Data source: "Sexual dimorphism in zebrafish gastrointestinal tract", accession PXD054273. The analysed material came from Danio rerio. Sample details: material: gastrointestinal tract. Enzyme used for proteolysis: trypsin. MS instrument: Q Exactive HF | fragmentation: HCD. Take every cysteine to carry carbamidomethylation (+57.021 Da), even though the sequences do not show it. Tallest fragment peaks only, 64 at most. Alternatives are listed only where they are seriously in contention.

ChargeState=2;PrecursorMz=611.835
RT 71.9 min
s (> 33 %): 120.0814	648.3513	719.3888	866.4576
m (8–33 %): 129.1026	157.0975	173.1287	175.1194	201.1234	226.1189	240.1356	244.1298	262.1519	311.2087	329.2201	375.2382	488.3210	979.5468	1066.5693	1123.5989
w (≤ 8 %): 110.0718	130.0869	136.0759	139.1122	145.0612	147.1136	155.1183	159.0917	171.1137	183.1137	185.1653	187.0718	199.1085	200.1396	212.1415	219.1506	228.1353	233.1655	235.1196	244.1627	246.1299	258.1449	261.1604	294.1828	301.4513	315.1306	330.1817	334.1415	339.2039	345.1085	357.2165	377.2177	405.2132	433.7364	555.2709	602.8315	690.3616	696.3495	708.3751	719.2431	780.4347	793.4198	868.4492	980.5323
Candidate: VGSLFACLISR
ID confidence: 0.99
Mods: only the fixed ones
Protein match: Eosinophil peroxidase isoform 1 precursor (mpx, A0A8M1P4H4)
Protein positions: 642-652
Observed mass: 1221.655 Da
Order not shown by the fragments: none
Fragment ions:
m/z 120.08: imm F
m/z 129.10: a2
m/z 145.06: internal GS
m/z 157.10: b2
m/z 173.13: internal SL-CO
m/z 175.12: y1
m/z 183.11: internal SL-H2O
m/z 201.12: internal SL
m/z 226.12: b3-H2O
m/z 233.17: internal LF-CO
m/z 240.14: internal GSL-H2O
m/z 244.13: b3
m/z 258.14: internal GSL
m/z 261.16: internal LF
m/z 262.15: y2
m/z 329.22: a4
m/z 339.20: b4-H2O
m/z 357.22: b4
m/z 375.24: y3
m/z 405.21: internal GSLF
m/z 433.74: y7++
m/z 488.32: y4
m/z 602.83: p-H2O++
m/z 648.35: y5
m/z 719.39: y6
m/z 866.46: y7
m/z 979.55: y8
m/z 1066.57: y9
m/z 1123.60: y10